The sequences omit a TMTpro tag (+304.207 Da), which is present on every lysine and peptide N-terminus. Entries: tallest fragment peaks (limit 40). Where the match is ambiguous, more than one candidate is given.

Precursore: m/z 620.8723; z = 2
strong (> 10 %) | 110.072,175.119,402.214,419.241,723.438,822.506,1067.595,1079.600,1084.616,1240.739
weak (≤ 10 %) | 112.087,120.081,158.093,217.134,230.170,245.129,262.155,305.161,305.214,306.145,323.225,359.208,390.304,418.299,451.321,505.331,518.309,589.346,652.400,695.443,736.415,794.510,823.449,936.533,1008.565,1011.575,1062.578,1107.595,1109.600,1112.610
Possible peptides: {"LSFAVPFR": "almost certain, 99%"}
Modifications: only the fixed ones; Molecular formula: C54[13C]7H94N12[15N]2O13; Bonds covered: 6 of 7; Protein: DNA-dependent protein kinase catalytic subunit (PRKDC, P78527); Protein positions: 892-899; Species: Homo sapiens; Measured neutral mass: 1239.730 Da; Order taken from the database: P6-F7
Fragment ions: immonium R-NH3 (112.087) | immonium F (120.081) | y1-NH3 (158.093) | y1 (175.119) | y2-NH3 (305.161) | whole tag (305.214) | internal-SFA (306.145) | a1 (390.304) | y3-NH3 (402.214) | b1 (418.299) | y3 (419.241) | b2 (505.331) | y4 (518.309) | y5 (589.346) | b3 (652.400) | a4 (695.443) | b4 (723.438) | y6 (736.415) | a5 (794.510) | b5 (822.506) | y7 (823.449) | precursor (1240.739)

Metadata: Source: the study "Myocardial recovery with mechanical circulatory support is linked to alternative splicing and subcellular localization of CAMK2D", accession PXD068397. Organism: Homo sapiens. Enzyme used for proteolysis: trypsin. MS/MS acquired on Q Exactive HF-X. Where isotope peaks gave a fragment's charge, it was converted to its singly charged m/z.